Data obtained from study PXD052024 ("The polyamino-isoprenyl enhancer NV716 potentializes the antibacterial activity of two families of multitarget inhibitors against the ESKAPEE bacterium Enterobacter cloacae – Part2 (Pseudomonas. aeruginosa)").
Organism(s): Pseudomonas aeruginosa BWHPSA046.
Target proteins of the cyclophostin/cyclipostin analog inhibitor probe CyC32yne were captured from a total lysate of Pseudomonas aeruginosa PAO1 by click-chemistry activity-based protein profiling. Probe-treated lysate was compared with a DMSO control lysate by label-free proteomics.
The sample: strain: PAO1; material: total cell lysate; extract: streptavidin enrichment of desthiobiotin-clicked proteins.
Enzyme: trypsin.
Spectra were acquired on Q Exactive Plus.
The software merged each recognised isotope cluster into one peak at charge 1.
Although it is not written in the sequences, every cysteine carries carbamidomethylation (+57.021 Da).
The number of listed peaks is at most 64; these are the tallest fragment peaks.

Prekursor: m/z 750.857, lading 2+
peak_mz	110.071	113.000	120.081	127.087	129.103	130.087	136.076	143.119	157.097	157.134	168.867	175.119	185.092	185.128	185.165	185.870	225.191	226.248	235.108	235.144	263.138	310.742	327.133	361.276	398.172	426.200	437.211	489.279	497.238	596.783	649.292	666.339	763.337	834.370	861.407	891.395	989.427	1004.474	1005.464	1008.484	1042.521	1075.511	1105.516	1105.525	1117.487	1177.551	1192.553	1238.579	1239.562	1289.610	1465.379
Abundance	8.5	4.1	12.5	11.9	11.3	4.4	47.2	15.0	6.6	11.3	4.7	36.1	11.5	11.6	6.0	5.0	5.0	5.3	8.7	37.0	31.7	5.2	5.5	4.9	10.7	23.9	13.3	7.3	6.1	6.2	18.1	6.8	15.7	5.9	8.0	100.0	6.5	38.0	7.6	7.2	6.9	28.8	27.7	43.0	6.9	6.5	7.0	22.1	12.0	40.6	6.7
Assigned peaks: y1 +R = 175.119, y3 +FD = 437.211, y5 +PD = 649.292, y6 +N = 763.337, y7 +A = 834.370, y8 +G = 891.395, y9 +L = 1004.474, y10 +A = 1075.511, y11 +Y = 1238.579, b2 +VY = 263.138, b3 +Y = 426.200, b4 +A = 497.238, a2 = 235.144, internal AL-CO = 157.134, internal AL = 185.128, internal YA = 235.108, internal YY = 327.133, internal YYA = 398.172, imm(F) = 120.081, imm(Y) = 136.076
ID: VYYALGANPDFDR, 99%
Modified residues: none
Chemical formula: C69H97N17O21
Monoisotopic mass: 1499.7045 Da
Intensity explained: 60%
Cleavages seen: 9 of 12
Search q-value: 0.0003
Observed mass: 1499.699 Da
Order not shown by the fragments: V1-Y2, P9-D10, F11-D12